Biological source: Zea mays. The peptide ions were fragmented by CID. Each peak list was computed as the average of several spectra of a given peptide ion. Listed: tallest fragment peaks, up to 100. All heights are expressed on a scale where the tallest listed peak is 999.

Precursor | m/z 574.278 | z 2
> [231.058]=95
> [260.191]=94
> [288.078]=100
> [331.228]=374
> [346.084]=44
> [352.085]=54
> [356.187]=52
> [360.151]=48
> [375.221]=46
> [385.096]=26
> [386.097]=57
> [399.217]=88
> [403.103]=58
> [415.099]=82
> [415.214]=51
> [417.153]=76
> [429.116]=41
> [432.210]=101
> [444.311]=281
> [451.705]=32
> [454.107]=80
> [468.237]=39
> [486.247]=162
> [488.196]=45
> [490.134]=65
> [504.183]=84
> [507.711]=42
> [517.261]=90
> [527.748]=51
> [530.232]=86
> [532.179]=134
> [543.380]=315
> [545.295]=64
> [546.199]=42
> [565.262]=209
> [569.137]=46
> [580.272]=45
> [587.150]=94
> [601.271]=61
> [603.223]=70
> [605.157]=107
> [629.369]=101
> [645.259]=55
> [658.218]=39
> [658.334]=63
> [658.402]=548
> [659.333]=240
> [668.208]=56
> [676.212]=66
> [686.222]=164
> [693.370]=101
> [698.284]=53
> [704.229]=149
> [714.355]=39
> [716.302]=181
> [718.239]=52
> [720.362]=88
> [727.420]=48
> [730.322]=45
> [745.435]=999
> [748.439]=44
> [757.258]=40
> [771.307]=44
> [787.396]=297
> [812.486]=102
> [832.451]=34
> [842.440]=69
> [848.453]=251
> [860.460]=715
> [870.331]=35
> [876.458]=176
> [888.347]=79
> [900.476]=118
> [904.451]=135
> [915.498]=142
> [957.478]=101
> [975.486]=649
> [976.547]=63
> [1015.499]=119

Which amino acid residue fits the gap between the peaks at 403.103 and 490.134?
Spacing 87.031 -> serine (S), residue mass 87.032.

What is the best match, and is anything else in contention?
* GDDDSDVIALK	firm

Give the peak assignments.
y(7): 745.435
y(8): 860.460
y(9): 975.486
y(6): 658.402
y(3): 331.228
y(5): 543.380
y(4): 444.311
parent-18^2+: 565.262
b(7)-18: 686.222
b(7): 704.229
b(6): 605.157
y(9)-18: 957.478
b(3): 288.078
int(DD): 231.058
y(2): 260.191
b(6)-18: 587.150
int(DVIA): 399.217
b(9): 888.347
int(DSDV): 417.153
y(8)-18: 842.440
b(5): 490.134
b(4): 403.103
int(SDVI): 415.214
y(7)-18: 727.420
int(DDD): 346.084
b(9)-18: 870.331
b(4)-18: 385.096

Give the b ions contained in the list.
b3, b4, b5, b6, b7 and b9.

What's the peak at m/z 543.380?
The ion y(5) gives the peak at m/z 543.380; it corresponds to the last 5 residues (VIALK), charge 1+.

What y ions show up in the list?
y2, y3, y4, y5, y6, y7, y8 and y9.